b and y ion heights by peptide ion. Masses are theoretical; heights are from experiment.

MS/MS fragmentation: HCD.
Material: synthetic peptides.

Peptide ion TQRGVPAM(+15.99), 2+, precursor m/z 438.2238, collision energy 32
(166.053 999)[y1]  (230.114 50)[b2]  (237.090 290)[y2]
(271.656 30)[b5 2+]  (320.182 100)[b6 2+]  (334.143 529)[y3]
(386.215 80)[b3]  (443.236 180)[b4]  (542.305 959)[b5]
(639.357 50)[b6]  (710.394 400)[b7]

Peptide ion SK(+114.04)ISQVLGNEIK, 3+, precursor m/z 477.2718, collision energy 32
(147.113 80)[y1]  (260.197 160)[y2]  (265.650 20)[b4 2+]
(329.680 20)[b5 2+]  (330.177 130)[b2]  (337.198 60)[y6 2+]
(389.239 40)[y3]  (443.261 200)[b3]  (494.277 10)[y9 2+]
(503.282 70)[y4]  (530.293 70)[b4]  (560.304 999)[y5]
(658.352 460)[b5]  (673.388 789)[y6]  (757.420 270)[b6]
(772.456 150)[y7]  (900.515 10)[y8]

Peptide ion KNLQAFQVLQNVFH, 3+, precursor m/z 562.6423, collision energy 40
(156.077 999)[y1]  (242.648 50)[b4 2+]  (243.145 50)[b2]
(278.166 20)[b5 2+]  (303.145 599)[y2]  (351.700 50)[b6 2+]
(356.229 40)[b3]  (379.203 20)[y6 2+]  (402.214 110)[y3]
(415.730 20)[b7 2+]  (484.288 110)[b4]  (516.257 190)[y4]
(555.325 539)[b5]  (566.301 20)[y9 2+]  (644.315 150)[y5]
(702.393 230)[b6]  (757.399 170)[y6]  (830.452 220)[b7]
(856.468 80)[y7]  (929.520 90)[b8]

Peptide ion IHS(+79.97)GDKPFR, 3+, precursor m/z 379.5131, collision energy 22
(175.119 90)[y1]  (210.124 460)[y3 2+]  (251.150 250)[b2]
(274.171 140)[y4 2+]  (322.187 100)[y2]  (360.195 100)[y6 2+]
(419.240 999)[y3]  (443.695 180)[y7 2+]  (481.710 30)[b8 2+]
(512.224 789)[y8 2+]  (547.335 50)[y4]  (590.197 270)[b5]
(718.292 40)[b6]

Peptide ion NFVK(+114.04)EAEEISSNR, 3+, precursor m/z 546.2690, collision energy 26
(175.119 20)[y1]  (232.117 30)[y4 2+]  (262.119 290)[b2]
(288.659 80)[y5 2+]  (289.162 50)[y2]  (353.180 20)[y6 2+]
(361.187 160)[b3]  (376.194 180)[y3]  (453.220 10)[y8 2+]
(463.226 999)[y4]  (466.727 30)[b7 2+]  (517.741 10)[y9 2+]
(531.249 60)[b8 2+]  (576.310 380)[y5]  (587.791 10)[b9 2+]
(603.325 20)[b4]  (631.307 20)[b10 2+]  (638.810 509)[y10 2+]
(688.344 909)[y11 2+]  (705.353 250)[y6]  (732.367 20)[b5]
(761.878 60)[y12 2+]  (803.405 50)[b6]  (834.395 80)[y7]
(905.432 60)[y8]  (932.447 50)[b7]  (1034.475 90)[y9]
(1061.490 150)[b8]

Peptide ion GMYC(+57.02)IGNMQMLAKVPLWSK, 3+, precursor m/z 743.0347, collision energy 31
(147.113 97)[y1]  (189.069 161)[b2]  (234.145 236)[y2]
(352.133 183)[b3]  (420.224 204)[y3]  (512.163 97)[b4]
(533.308 32)[y4]  (630.361 784)[y5]  (650.876 86)[y11 2+]
(716.396 107)[y12 2+]  (729.429 204)[y6]  (773.418 118)[y13 2+]
(801.928 999)[y14 2+]  (857.524 183)[y7]  (858.470 634)[y15 2+]
(928.561 258)[y8]  (938.486 387)[y16 2+]  (1020.017 150)[y17 2+]
(1041.646 183)[y9]  (1172.686 140)[y10]  (1300.745 64)[y11]